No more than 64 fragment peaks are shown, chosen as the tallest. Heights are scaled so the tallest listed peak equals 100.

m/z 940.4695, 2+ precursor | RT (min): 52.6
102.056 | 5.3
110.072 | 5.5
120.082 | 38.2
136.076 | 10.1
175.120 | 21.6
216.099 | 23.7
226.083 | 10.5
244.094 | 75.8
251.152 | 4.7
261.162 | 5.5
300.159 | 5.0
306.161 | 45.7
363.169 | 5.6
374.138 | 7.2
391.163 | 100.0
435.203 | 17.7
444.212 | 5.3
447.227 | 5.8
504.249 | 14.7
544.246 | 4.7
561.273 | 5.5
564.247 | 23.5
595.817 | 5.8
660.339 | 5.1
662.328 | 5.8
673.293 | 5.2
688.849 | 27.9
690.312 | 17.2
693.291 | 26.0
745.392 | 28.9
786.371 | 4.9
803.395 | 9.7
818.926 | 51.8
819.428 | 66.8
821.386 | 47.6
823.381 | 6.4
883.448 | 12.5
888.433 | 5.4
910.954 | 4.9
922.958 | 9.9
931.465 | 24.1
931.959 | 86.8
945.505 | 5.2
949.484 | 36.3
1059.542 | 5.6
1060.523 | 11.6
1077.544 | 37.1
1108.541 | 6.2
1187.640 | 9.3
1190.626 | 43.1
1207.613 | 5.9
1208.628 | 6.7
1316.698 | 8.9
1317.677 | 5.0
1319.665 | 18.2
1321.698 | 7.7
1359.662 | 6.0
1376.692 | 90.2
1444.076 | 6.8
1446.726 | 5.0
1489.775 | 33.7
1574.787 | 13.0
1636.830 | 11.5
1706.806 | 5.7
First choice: NEFLGELQKKEEEMR [0.99]
Formula: C80H130N22O28S
Monoisotopic mass: 1878.9146 Da
Share of listed intensity explained: 90%
Bonds covered: 14 of 14
Precursor neutral mass: 1878.924 Da
Peaks accounted for:
ion	m/z
y1	175.120
y2	306.161
y3	435.203
y4	564.247
y5	693.291
y6	821.386
y7	949.484
y8	1077.544
y9	1190.626
y9²⁺	595.817
y10	1319.665
y10²⁺	660.339
y11	1376.692
y11²⁺	688.849
y12	1489.775
y12²⁺	745.392
y13²⁺	818.926
y14²⁺	883.448
b2	244.094
b3	391.163
b4	504.249
b5	561.273
b6	690.312
b7	803.395
b8	931.465
b10	1187.640
b11	1316.698
b13	1574.787
y8-NH3	1060.523
y11-NH3	1359.662
b2-H2O	226.083
b3-NH3	374.138
b5-NH3	544.246
b6-NH3	673.293
b7-NH3	786.371
a2	216.099
a3	363.169
parent-NH3²⁺	931.959
int(FL)	261.162
int(LGE)	300.159
int(EFLG)	447.227
Imm-E	102.056
Imm-F	120.082
y13²⁺ M+1	819.428

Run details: Origin (species): Homo sapiens. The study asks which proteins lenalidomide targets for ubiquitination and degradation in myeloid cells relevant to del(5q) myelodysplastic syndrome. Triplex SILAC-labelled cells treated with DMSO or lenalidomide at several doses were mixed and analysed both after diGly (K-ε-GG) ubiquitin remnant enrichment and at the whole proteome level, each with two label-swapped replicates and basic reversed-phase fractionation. The sample: extract: whole proteome; method: triplex SILAC (light/medium/heavy), basic reversed-phase fractionation, Q Exactive; silac mix: light DMSO, medium lenalidomide 1 uM, heavy lenalidomide 10 uM; fraction: 21. Protease: trypsin. The spectra were recorded with HCD fragmentation.